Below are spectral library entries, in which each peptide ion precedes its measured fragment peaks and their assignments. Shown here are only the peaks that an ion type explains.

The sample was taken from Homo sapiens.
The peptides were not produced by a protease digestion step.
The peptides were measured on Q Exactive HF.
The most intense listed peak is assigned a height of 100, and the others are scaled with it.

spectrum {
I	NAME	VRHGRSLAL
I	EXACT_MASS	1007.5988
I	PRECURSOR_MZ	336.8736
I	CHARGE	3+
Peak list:
72.081 (16) = immonium V
86.097 (100) = immonium L/I
110.071 (10) = immonium H
112.087 (3) = immonium R-17
120.081 (28) = b(2)-17^2
132.102 (35) = y(1)
203.139 (3) = y(2)
214.130 (9) = int. GR
239.150 (5) = b(2)-17
256.177 (3) = b(2)
295.170 (2) = b(5)-17^2
303.682 (9) = b(5)^2
347.199 (24) = b(6)^2
394.738 (2) = b(7)-18^2
395.229 (2) = b(7)-17^2
403.741 (27) = b(7)^2
439.259 (20) = b(8)^2
676.363 (2) = b(6)-17
}
Certainty: 0.95